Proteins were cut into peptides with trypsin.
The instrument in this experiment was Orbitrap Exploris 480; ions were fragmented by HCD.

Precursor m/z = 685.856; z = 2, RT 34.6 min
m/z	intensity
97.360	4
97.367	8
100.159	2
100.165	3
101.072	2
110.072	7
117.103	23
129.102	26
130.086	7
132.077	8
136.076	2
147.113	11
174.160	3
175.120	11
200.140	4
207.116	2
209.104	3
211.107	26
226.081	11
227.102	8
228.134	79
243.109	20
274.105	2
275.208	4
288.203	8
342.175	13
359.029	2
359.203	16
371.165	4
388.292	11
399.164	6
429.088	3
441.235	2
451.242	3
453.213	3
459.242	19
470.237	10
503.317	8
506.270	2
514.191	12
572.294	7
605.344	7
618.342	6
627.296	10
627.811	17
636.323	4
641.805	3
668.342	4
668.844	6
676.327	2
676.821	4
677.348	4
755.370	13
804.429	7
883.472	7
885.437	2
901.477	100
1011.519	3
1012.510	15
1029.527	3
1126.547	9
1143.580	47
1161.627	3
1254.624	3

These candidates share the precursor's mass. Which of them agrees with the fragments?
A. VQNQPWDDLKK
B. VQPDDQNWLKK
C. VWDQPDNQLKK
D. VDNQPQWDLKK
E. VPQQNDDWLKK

A. Tally of matched b and y ions: 15 for A, 7 for B, 4 for C, 5 for D and 5 for E.

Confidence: confident, 99%
Fragment annotation:
immonium Q: 101.07
y1-H2O: 129.10
y1-NH3: 130.09
y1: 147.11
a2: 200.14
b2-NH3: 211.11
b2: 228.13
int QN: 243.11
y2: 275.21
b3: 342.18
int QNQ: 371.17
y3: 388.29
int PWD: 399.16
y7²⁺: 451.24
b4-NH3: 453.21
b4: 470.24
y4: 503.32
y8-H2O²⁺: 506.27
int PWDD: 514.19
y9²⁺: 572.29
y5: 618.34
y10-NH3²⁺: 627.81
y10²⁺: 636.32
parent-NH3²⁺: 677.35
int PWDDLK: 755.37
y6: 804.43
y7-H2O: 883.47
y7: 901.48
y8-H2O: 1011.52
y8-NH3: 1012.51
y8: 1029.53
y9-NH3: 1126.55
y9: 1143.58
y10-NH3: 1254.62